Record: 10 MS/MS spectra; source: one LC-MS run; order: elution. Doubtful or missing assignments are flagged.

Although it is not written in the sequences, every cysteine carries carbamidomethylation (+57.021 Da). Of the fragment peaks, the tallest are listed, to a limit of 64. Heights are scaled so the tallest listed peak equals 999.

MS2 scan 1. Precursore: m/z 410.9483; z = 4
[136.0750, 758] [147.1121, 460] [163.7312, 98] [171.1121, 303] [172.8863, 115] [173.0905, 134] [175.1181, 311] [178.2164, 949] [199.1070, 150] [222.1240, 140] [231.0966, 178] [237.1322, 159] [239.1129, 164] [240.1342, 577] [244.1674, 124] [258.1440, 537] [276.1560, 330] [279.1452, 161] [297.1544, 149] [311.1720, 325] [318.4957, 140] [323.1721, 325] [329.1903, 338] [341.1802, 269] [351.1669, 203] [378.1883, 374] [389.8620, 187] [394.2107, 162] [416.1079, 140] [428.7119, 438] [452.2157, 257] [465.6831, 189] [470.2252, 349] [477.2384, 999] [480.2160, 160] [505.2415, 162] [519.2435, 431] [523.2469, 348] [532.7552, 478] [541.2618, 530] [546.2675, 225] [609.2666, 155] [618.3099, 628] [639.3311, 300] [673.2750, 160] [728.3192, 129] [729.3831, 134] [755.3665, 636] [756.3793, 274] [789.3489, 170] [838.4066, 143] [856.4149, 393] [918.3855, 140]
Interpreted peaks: y1+ 147.11 | y2+ 276.16 | y4+ 519.24 | y5+ 618.31 | y6+ 755.37 | y6++ 378.19 | y7+ 856.41 | y7++ 428.71 | y8++ 477.24 | y8+++ 318.50 | y13++ 756.38 | b2+ 258.14 | y7-H2O+ 838.41 | y9-H2O++ 532.76 | b2-H2O+ 240.13 | b3-H2O+ 341.18 | b4-H2O+ 470.23 | b5-H2O+ 541.26 | internal PT-CO 171.11 | internal PT 199.11 | internal TE 231.10 | internal TH 239.11
Peptide candidates:
1. EKTEAEPTHVNEEK - 99%
Chemical formula: C68H109N19O28
Error: -3.0 ppm

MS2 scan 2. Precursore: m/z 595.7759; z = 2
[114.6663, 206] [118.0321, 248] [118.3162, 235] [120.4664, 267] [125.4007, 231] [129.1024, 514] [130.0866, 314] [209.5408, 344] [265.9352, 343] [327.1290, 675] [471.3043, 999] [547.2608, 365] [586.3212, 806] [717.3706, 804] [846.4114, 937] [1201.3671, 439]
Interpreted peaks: y4+ 471.30 | y5+ 586.32 | y6+ 717.37 | y7+ 846.41 | y1-H2O+ 129.10 | y1-NH3+ 130.09 | b3-H2O+ 327.13
Peptide candidates:
1. ESQEMDARPK - 90%
Chemical formula: C47H79N15O19S
Error: -2.1 ppm

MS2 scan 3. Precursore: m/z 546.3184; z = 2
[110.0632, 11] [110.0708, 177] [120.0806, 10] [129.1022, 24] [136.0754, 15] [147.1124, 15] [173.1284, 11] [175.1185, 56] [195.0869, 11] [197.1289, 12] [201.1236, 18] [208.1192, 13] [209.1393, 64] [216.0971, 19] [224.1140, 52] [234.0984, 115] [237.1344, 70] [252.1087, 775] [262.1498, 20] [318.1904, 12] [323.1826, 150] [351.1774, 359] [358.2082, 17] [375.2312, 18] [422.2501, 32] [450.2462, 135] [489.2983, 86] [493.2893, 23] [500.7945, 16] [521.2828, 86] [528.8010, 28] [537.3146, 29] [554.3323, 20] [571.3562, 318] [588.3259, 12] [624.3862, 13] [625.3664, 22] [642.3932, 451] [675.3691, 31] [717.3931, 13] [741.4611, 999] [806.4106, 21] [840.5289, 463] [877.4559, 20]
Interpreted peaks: y1+ 175.12 | y2+ 262.15 | y3+ 375.23 | y5+ 571.36 | y6+ 642.39 | y7+ 741.46 | y8+ 840.53 | y9++ 489.30 | b3+ 252.11 | b4+ 351.18 | b5+ 450.25 | b6+ 521.28 | y3-NH3+ 358.21 | y5-NH3+ 554.33 | y6-H2O+ 624.39 | y6-NH3+ 625.37 | b3-H2O+ 234.10 | a3+ 224.11 | a4+ 323.18 | a5+ 422.25 | a6+ 493.29 | prec-H2O++ 537.31 | internal LS-CO 173.13 | internal GH 195.09 | internal PV 197.13 | internal LS 201.12 | internal HV-CO 209.14 | internal HV 237.13 | immonium H 110.07
Peptide candidates:
1. GGHVVAPVLSR - 99%
Chemical formula: C48H82N16O13
Error: -2.3 ppm

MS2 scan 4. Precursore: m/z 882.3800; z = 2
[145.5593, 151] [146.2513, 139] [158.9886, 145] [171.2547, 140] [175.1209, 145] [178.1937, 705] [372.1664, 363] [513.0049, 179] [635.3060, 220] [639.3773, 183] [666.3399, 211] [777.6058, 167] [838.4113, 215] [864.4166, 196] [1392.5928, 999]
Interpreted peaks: y1+ 175.12 | y11+ 1392.59 | b3+ 372.17
Peptide candidates:
1. AYHPGCFTCVVCHR - 60%

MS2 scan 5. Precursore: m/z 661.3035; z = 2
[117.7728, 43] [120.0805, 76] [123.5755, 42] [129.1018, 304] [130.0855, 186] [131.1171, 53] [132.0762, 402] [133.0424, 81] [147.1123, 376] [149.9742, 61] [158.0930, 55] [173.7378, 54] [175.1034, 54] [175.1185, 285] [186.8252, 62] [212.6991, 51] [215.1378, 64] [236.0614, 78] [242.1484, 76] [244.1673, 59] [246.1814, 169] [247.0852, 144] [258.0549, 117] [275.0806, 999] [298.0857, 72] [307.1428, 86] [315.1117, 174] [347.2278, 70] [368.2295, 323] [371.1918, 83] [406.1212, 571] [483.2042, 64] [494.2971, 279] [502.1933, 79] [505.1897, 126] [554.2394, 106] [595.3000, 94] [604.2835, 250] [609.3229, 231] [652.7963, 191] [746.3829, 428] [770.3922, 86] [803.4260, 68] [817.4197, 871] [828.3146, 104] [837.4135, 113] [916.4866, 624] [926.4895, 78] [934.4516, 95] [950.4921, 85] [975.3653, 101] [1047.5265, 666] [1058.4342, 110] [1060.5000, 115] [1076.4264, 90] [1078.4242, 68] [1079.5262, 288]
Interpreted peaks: y1+ 147.11 | y2+ 246.18 | y3+ 347.23 | y4+ 494.30 | y5+ 609.32 | y6+ 746.38 | y7+ 817.42 | y8+ 916.49 | y9+ 1047.53 | y10++ 604.28 | b2+ 275.08 | b3+ 406.12 | b4+ 505.19 | b7+ 828.31 | b9+ 1076.43 | y1-H2O+ 129.10 | y1-NH3+ 130.09 | b2-NH3+ 258.05 | a2+ 247.09 | prec-NH3++ 652.80 | immonium F 120.08 | immonium C(cam) 133.04
Peptide candidates:
1. NCMVAHDFTVK - 99%
Chemical formula: C56H88N16O17S2
Error: -2.3 ppm

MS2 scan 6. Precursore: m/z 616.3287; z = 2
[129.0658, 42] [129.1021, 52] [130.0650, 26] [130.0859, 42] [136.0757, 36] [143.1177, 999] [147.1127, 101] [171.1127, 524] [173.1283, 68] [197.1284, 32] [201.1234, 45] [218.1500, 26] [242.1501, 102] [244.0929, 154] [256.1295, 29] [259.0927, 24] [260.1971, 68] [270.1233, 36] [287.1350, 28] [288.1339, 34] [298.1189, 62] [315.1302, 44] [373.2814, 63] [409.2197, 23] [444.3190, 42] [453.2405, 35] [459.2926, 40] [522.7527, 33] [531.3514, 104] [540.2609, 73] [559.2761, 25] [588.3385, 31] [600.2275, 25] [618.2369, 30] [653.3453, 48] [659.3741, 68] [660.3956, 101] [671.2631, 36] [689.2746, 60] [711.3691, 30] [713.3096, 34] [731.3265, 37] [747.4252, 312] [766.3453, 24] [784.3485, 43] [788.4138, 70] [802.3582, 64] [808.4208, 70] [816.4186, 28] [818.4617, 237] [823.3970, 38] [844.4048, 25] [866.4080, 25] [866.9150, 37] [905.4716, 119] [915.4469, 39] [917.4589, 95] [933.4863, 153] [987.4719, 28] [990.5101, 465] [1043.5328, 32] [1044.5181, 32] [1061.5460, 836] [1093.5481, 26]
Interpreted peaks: y1+ 147.11 | y2+ 260.20 | y3+ 373.28 | y4+ 444.32 | y5+ 531.35 | y6+ 660.40 | y7+ 747.43 | y8+ 818.46 | y9+ 933.49 | y10+ 990.51 | y11+ 1061.55 | b2+ 171.11 | b3+ 242.15 | y1-H2O+ 129.10 | y1-NH3+ 130.09 | y11-H2O+ 1043.53 | y11-NH3+ 1044.52 | a2+ 143.12 | internal AG 129.07 | internal AGD 244.09 | internal AGDA 315.13
Peptide candidates:
1. AVAGDASESALLK - 99%
Chemical formula: C52H90N14O20
Error: -2.2 ppm

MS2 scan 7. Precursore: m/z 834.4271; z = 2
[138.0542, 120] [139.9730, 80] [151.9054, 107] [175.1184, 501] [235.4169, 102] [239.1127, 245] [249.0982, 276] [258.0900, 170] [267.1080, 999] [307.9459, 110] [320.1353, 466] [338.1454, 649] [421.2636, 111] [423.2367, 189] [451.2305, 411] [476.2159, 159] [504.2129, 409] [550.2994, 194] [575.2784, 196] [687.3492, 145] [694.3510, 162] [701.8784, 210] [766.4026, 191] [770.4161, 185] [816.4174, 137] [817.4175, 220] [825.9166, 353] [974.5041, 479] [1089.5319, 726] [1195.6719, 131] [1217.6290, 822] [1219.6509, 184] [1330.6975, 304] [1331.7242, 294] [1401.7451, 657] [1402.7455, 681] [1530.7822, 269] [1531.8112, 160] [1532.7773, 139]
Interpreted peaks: y1+ 175.12 | y4+ 550.30 | y5+ 687.35 | y8+ 974.50 | y9+ 1089.53 | y10+ 1217.63 | y11+ 1330.70 | y12+ 1401.75 | y13+ 1530.78 | b2+ 267.11 | b3+ 338.15 | b4+ 451.23 | b6+ 694.35 | b2-H2O+ 249.10 | b3-H2O+ 320.14 | a2+ 239.11 | a4+ 423.24 | prec-NH3++ 825.92 | y12+ isotope 1402.75
Peptide candidates:
1. HEAIKDSVTHLFDR - 99%
Chemical formula: C73H114N22O23
Error: -1.8 ppm

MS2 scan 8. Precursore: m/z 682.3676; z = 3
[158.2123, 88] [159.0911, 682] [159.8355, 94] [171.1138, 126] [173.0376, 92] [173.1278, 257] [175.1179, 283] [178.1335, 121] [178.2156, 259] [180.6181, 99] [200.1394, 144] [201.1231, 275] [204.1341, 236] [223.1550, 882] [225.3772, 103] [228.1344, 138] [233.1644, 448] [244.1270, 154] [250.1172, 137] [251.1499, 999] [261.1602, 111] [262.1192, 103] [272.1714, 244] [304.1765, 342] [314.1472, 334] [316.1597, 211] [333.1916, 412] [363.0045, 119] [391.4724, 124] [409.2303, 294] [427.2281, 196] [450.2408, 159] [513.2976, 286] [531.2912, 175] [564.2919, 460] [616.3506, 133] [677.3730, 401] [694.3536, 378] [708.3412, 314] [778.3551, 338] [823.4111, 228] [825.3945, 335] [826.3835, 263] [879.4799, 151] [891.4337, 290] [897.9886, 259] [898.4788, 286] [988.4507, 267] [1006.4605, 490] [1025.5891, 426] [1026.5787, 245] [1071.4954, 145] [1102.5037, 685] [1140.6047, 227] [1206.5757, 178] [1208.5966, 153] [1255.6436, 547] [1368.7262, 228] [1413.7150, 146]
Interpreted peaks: y2+ 333.19 | y5+ 616.35 | y9+ 1025.59 | y9++ 513.30 | y11+ 1255.64 | y12+ 1368.73 | b2+ 251.15 | b4+ 450.24 | b5+ 564.29 | b6+ 677.37 | b3-H2O+ 304.18 | a2+ 223.16 | internal NL-CO 200.14 | internal NL 228.13 | internal AQN 314.15 | internal LAQN 427.23 | immonium W 159.09
Peptide candidates:
1. HLAQNLIDDGPVRPSVWK - 99%
Chemical formula: C92H145N27O26
Error: -2.2 ppm

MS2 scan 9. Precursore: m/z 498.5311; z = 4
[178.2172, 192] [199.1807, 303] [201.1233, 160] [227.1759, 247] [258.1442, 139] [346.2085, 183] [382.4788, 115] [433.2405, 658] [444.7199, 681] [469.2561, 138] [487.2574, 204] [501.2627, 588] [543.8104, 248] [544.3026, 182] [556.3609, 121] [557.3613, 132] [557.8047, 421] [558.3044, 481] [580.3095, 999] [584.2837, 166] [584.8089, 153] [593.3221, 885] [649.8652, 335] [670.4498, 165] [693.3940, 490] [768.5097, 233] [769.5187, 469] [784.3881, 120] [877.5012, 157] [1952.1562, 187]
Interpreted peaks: y3+ 346.21 | y4+ 433.24 | y5+ 580.31 | y6+ 693.39 | b8++ 444.72 | b9++ 501.26 | b10++ 557.80 | b11++ 593.32 | b12++ 649.87 | y2-NH3+ 258.14 | b11-NH3++ 584.81 | internal LL-CO 199.18 | internal LL 227.18 | b10++ isotope 558.30
Peptide candidates:
1. KDDAHALHLLALLFSAQK - 90%
Chemical formula: C91H147N25O25
Error: -2.4 ppm

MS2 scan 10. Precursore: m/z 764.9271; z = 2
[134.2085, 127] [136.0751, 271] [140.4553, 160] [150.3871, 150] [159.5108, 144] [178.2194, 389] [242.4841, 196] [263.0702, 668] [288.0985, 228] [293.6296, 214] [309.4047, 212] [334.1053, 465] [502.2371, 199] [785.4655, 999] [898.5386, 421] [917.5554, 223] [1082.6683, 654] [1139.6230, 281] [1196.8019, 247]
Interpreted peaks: y8+ 785.47 | y9+ 898.54 | y11+ 1082.67 | b2+ 263.07 | b3+ 334.11
Peptide candidates:
1. M(ox)DALALLGGLVNVAR - 90%
Chemical formula: C66H117N19O20S
Error: -3.0 ppm

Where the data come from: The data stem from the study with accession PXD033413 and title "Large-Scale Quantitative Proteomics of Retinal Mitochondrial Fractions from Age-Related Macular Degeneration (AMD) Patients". The sample derives from Homo sapiens. Conditions of this sample: material: retinal pigment epithelium, organelle-enriched fraction; clinical group: no AMD (Minnesota Grading System stage 1). Peptides were produced with trypsin as the protease. Spectrometer: Orbitrap Fusion Lumos.